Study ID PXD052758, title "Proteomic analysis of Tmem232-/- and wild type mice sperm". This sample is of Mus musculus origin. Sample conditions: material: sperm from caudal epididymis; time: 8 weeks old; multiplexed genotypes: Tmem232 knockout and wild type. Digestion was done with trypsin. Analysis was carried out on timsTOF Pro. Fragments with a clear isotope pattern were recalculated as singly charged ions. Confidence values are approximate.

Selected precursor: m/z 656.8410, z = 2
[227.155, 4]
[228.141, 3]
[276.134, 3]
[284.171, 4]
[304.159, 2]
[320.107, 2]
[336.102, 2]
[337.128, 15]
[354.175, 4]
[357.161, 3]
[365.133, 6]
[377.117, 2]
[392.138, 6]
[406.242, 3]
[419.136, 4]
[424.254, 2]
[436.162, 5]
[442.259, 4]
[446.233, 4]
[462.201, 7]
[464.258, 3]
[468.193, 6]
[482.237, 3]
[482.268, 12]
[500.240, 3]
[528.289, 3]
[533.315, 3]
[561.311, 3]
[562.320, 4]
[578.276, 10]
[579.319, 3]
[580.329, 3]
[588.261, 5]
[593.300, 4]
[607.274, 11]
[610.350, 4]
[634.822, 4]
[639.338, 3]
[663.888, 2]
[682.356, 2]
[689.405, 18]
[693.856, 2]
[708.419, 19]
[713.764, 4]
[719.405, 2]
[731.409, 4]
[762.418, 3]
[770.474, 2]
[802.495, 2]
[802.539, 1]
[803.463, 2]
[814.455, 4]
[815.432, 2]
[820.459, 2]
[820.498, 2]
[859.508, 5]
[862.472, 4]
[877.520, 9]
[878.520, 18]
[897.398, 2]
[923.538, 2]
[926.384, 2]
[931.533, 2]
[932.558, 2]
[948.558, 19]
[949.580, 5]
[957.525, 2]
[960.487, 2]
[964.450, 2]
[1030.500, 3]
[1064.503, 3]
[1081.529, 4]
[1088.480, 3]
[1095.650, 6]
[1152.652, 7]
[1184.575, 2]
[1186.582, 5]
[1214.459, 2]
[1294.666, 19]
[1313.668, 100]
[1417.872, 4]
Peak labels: 284.171 y(2) +HK; 482.268 y(4) +PT; 820.498 y(7) +LPK; 877.520 y(8) +G; 948.558 y(9) +A; 1152.652 y(11) +GF; 365.133 b(3) +C(cam)GF; 436.162 b(4) +A; 464.258 y(4)-H2O; 689.405 y(6)-H2O; 802.495 y(7)-H2O; 803.463 y(7)-NH3; 859.508 y(8)-H2O; 931.533 y(9)-NH3; 588.261 b(6)-H2O; 337.128 a(3); 276.134 int GFA; 424.254 int PKPT; 561.311 int PKPTH
Rank 1: C(cam)GFAGLPKPTHK, very high, 99%
Modified residues: carbamidomethylation on C1
Molecular formula: C59H93N17O15S
Monoisotopic mass: 1311.6758 Da
Precursor error: -6.3 ppm
Explained intensity: 26%
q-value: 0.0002
Source protein: Actin-like protein 7A (Actl7a, Q9QY84)
Protein's organism: Mus musculus